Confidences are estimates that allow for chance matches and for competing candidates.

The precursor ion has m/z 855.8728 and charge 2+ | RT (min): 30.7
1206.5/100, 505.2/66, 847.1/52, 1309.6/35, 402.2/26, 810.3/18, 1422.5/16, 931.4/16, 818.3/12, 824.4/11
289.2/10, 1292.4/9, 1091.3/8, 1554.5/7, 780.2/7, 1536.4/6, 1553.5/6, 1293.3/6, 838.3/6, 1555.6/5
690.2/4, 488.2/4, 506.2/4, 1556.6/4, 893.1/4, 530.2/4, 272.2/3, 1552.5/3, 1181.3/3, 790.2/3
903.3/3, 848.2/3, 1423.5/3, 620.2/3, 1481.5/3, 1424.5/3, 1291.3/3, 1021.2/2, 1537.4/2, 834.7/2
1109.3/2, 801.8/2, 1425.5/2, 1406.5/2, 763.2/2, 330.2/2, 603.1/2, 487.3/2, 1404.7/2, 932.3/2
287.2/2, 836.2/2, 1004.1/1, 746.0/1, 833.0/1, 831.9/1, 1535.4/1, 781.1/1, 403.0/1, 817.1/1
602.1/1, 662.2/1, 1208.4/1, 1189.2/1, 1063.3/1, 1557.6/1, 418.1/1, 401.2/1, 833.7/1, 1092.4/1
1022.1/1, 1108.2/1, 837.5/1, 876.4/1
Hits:
* [TMT6plex]-GDQC[Carbamidomethyl]QLC[Carbamidomethyl]DSENR 0.99
Modified residues: a TMT 6/10/11-plex tag on the N-terminus, carbamidomethylation on C4 and carbamidomethylation on C7
Elemental formula: C62[13C]4H108N21[15N]O27S2
Calculated monoisotopic mass: 1709.7300 Da
Precursor mass error: +0.6 ppm
Protein: Attractin-like protein 1 (Atrnl1, Q6A051)
Species: Mus musculus
Observed mass: 1709.731 Da
Order taken from the database: G1-D2, S9-E10
Interpreted peaks:
- y_2, 289.2
- y_4, 505.2
- y_5, 620.2
- y_6, 780.2
- y_7, 893.1
- y_8, 1021.2
- y_9, 1181.3
- y_10, 1309.6
- b_2, 402.2
- b_3, 530.2
- b_4, 690.2
- b_5, 818.3
- b_6, 931.4
- b_7, 1091.3
- b_8, 1206.5
- b_10, 1422.5
- b_11, 1536.4
- y_2-NH3, 272.2
- y_4-NH3, 488.2
- y_6-NH3, 763.2
- y_10-H2O, 1291.3
- y_10-NH3, 1292.4
- y_11-H2O, 1406.5
- a_5, 790.2
- a_6, 903.3
- precursor-H2O++, 847.1
- b_2 iso1, 403.0
- y_4 iso1, 506.2
- y_6 iso1, 781.1
- b_6 iso1, 932.3
- y_8 iso1, 1022.1
- b_7 iso1, 1092.4
- b_10 iso1, 1423.5
- b_11 iso1, 1537.4

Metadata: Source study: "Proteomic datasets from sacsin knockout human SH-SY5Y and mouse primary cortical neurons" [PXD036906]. The sample derives from Mus musculus. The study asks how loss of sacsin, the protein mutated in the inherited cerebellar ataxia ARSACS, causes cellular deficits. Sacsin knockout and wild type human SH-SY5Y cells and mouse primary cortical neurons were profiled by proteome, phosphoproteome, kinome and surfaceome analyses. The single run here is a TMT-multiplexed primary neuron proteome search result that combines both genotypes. Enzyme: trypsin. Which fragmentation method? CID. The fragment scans are low resolution (about ±0.5 m/z).